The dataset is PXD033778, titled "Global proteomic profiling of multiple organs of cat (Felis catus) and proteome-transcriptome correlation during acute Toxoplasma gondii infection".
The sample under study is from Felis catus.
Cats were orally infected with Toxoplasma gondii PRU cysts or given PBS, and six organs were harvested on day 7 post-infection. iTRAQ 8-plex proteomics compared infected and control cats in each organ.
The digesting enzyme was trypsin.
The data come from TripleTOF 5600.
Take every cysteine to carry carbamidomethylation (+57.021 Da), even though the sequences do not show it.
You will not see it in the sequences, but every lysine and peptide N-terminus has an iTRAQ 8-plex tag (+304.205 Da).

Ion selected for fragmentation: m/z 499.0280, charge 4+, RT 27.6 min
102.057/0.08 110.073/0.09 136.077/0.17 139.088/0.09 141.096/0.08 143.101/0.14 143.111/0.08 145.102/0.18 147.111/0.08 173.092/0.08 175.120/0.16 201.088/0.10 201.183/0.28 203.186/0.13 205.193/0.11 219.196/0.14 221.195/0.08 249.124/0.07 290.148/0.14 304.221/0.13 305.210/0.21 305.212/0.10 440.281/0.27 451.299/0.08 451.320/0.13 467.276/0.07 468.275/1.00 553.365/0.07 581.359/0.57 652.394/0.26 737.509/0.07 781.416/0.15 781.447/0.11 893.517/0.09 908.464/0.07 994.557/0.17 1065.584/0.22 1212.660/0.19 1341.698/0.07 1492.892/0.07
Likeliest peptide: YLAEFATGNDRK
Certainty: firm
Formula: C75[13C]14H141N23[15N]2O26 | Theoretical neutral mass: 1992.0890 Da | Precursor error: -3.1 ppm | Source protein: 14-3-3 domain-containing protein (YWHAE, A0ABI8AMS9) | Location: 131-142 | Residues whose order the peaks leave open: G8-R11
Peak labels:
102.057/0.08 [?] 110.073/0.09 [?] 136.077/0.17 [immonium Y] 139.088/0.09 [?] 141.096/0.08 [?] 143.101/0.14 [?] 143.111/0.08 [?] 145.102/0.18 [?] 147.111/0.08 [?] 173.092/0.08 [internal AT] 175.120/0.16 [?] 201.088/0.10 [internal AE] 201.183/0.28 [?] 203.186/0.13 [?] 205.193/0.11 [?] 219.196/0.14 [?] 221.195/0.08 [?] 249.124/0.07 [?] 290.148/0.14 [?] 304.221/0.13 [?] 305.210/0.21 [?] 305.212/0.10 [intact tag] 440.281/0.27 [a1] 451.299/0.08 [?] 451.320/0.13 [y1] 467.276/0.07 [?] 468.275/1.00 [b1] 553.365/0.07 [a2] 581.359/0.57 [b2] 652.394/0.26 [b3] 737.509/0.07 [?] 781.416/0.15 [?] 781.447/0.11 [b4] 893.517/0.09 [y5] 908.464/0.07 [?] 994.557/0.17 [y6] 1065.584/0.22 [y7] 1212.660/0.19 [y8] 1341.698/0.07 [y9] 1492.892/0.07 [?]